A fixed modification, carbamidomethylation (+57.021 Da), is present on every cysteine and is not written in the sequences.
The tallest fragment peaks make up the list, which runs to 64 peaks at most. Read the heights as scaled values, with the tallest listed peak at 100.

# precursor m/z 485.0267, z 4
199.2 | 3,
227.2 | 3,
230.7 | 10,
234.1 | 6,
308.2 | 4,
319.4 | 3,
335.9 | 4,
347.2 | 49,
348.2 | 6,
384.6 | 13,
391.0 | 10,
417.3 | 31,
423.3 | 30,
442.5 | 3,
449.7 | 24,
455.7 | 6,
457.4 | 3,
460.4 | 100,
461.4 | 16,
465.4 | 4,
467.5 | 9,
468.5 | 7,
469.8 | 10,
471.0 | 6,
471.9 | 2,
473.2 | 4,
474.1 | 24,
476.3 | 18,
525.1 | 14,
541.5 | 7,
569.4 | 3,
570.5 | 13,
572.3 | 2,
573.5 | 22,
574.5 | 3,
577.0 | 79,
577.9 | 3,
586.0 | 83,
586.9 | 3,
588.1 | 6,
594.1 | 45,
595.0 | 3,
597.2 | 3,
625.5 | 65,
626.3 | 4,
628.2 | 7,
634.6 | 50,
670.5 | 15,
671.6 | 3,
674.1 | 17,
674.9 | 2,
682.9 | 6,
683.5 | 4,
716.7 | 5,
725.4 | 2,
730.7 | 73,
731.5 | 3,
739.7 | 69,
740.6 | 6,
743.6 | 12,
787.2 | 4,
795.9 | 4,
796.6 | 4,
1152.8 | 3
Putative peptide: ETHDTVIRFAPPLIISK
Match probability: 99%
Not ruled out: none in contention
Theoretical neutral mass: 1936.0782 Da
Precursor error: -0.3 ppm
Explained intensity: 70%
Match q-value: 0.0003
Protein match: Ornithine aminotransferase (rocD, P38021)
Protein positions: 368-384
Taxon: Bacillus subtilis
Observed mass: 1936.078 Da
Order taken from the database: E1-V6, I7-A10, S16-K17
Ion assignments: 230.7 = y(4)(2+); 234.1 = y(2); 335.9 = y(6)(2+); 347.2 = y(3); 384.6 = y(7)(2+); 391.0 = b(10)(3+); 423.3 = b(11)(3+); 460.4 = y(4); 461.4 = y(4)+i; 573.5 = y(5); 574.5 = y(5)+i; 577.0 = b(10)-H2O(2+); 586.0 = b(10)(2+); 625.5 = b(11)-H2O(2+); 628.2 = y(11)(2+); 634.6 = b(11)(2+); 670.5 = y(6); 671.6 = y(6)+i; 674.1 = b(12)-H2O(2+); 682.9 = b(12)(2+); 730.7 = b(13)-H2O(2+); 739.7 = b(13)(2+); 795.9 = b(14)(2+)

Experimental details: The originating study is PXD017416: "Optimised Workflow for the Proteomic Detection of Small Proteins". Species sampled: Bacillus subtilis subsp. subtilis str. 168. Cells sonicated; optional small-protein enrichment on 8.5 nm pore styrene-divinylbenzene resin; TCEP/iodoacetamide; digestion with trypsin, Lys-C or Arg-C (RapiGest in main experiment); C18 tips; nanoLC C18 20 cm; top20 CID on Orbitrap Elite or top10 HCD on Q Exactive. Sample conditions: strain: 168 trp+; material: cells; extract: Lys-C digest; method: LTQ Orbitrap Elite, CID. Cleaved with trypsin. Peptide fragmentation: CID. Fragment masses are of low resolution, good to about 0.5 m/z.